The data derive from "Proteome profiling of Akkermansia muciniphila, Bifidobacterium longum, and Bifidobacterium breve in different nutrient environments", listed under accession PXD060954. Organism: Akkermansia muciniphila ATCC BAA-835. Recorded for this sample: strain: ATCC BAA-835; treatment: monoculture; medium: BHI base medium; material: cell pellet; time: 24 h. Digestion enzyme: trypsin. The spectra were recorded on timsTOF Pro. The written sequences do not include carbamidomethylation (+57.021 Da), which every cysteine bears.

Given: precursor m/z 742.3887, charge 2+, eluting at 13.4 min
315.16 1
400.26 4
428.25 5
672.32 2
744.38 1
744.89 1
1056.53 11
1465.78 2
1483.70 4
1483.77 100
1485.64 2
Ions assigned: 672.32 -> y6, 1056.53 -> y10, 315.16 -> b3 +KAD, 428.25 -> b4 +I, 400.26 -> a4, 1483.77 -> prec
Top hit: KADIPSLSPEEAAR (prob. 60%)
Neutral mass: 1482.763 Da